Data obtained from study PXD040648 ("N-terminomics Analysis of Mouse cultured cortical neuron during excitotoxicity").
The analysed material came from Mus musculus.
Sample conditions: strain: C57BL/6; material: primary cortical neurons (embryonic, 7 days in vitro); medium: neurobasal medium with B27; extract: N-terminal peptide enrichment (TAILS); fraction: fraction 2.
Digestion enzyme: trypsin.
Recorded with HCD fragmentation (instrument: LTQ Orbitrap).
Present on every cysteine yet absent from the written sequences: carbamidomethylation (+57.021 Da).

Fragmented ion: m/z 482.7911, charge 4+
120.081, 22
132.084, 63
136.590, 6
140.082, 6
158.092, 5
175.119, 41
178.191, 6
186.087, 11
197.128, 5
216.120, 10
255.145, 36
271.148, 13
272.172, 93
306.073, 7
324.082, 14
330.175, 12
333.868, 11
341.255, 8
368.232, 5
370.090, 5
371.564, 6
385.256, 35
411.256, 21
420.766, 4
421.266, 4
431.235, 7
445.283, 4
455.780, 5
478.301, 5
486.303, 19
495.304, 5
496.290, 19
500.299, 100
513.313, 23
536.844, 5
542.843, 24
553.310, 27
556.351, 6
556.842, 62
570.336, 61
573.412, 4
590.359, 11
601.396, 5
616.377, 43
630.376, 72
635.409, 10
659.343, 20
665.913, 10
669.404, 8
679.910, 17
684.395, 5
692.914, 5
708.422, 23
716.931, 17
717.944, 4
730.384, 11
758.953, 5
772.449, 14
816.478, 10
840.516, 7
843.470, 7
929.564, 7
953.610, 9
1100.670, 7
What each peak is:
175.119	y1
272.172	y2
136.590	y2++
385.256	y3
513.313	y4
570.336	y5
669.404	y6
816.478	y7
929.564	y8
635.409	y11++
692.914	y12++
590.359	y15+++
431.235	b3
216.120	b3++
659.343	b5
330.175	b5++
730.384	b6
843.470	b7
500.299	b8++
333.868	b8+++
556.842	b9++
371.564	b9+++
630.376	b10++
679.910	b11++
708.422	b12++
772.449	b13++
158.092	y1-NH3
255.145	y2-NH3
368.232	y3-NH3
495.304	y4-H2O
496.290	y4-NH3
553.310	y5-NH3
132.084	a1
186.087	internal-GQ
341.255	internal-AIK(me2)
120.081	Imm-F
Proposed sequence: (me2)-MK(me2)DLDAIK(me2)LFVGQIPR, fairly high, 90%
Modifications: dimethylation on the N-terminus, dimethylation on K2 and dimethylation on K8 | Chemical formula: C90H154N22O22S | Monoisotopic mass: 1927.1329 Da | Backbone bonds with an ion: 14 of 15 | Order taken from the database: K2-D3